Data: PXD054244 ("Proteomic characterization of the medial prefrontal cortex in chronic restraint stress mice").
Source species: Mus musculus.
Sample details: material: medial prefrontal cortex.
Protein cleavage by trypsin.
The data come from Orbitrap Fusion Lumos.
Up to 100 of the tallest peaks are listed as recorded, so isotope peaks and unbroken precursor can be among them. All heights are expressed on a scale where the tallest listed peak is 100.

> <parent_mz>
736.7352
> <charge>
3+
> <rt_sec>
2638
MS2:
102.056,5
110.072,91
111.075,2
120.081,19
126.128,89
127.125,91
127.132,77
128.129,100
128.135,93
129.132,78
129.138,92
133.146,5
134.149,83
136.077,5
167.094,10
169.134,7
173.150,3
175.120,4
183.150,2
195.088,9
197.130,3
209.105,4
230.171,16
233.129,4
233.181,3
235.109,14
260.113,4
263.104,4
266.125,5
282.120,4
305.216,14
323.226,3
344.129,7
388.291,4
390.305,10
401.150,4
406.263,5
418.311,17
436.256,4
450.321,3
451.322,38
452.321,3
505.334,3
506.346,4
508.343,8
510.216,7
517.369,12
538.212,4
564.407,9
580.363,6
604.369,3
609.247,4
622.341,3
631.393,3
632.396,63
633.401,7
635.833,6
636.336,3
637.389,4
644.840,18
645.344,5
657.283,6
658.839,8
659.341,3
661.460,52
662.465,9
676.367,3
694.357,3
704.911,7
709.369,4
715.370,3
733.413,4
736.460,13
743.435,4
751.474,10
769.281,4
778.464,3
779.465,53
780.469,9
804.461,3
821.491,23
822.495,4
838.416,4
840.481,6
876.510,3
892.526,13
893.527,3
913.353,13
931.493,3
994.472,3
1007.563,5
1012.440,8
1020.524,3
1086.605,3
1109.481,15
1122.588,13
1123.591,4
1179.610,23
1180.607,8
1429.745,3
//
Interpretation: (+304.21)-LVDFPMDGHAC(+57.02)PLK(+304.21) (prob. 0.99)
Monoisotopic mass: 2207.1728 Da | Matched intensity: 83% | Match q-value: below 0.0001 | Protein: Gamma-aminobutyric acid receptor subunit alpha-4 (Gabra4, Q9D6F4) | Species: Mus musculus | Precursor neutral mass: 2207.184 Da | Order not fixed by the main ion series: L1-V2, P5-M6
Assigned peaks:
* 451.322 = y1+
* 564.407 = y2+
* 661.460 = y3+
* 821.491 = y4+
* 892.526 = y5+
* 1086.605 = y7+
* 715.370 = y10++
* 517.369 = b2+
* 632.396 = b3+
* 779.465 = b4+
* 1007.563 = b6+
* 1122.588 = b7+
* 1179.610 = b8+
* 658.839 = b9++
* 694.357 = b10++
* 804.461 = y4-NH3+
* 390.305 = a1+
* 751.474 = a4+
* 167.094 = internal GH-CO
* 195.088 = internal GH
* 209.105 = internal HA
* 235.109 = internal DF-CO
* 263.104 = internal DF
* 266.125 = internal GHA
* 344.129 = internal PMD
* 401.150 = internal PMDG
* 538.212 = internal PMDGH
* 609.247 = internal PMDGHA
* 110.072 = imm H
* 120.081 = imm F
* 305.216 = tag ion
* 126.128 = reporter
* 127.125 = reporter
* 127.132 = reporter
* 128.129 = reporter
* 128.135 = reporter
* 129.132 = reporter
* 129.138 = reporter
* 133.146 = reporter
* 134.149 = reporter
* 111.075 = imm H isotope
* 452.321 = y1+ isotope
* 633.401 = b3+ isotope
* 659.341 = b9++ isotope
* 662.465 = y3+ isotope
* 780.469 = b4+ isotope
* 822.495 = y4+ isotope
* 893.527 = y5+ isotope
* 1123.591 = b7+ isotope
* 1180.607 = b8+ isotope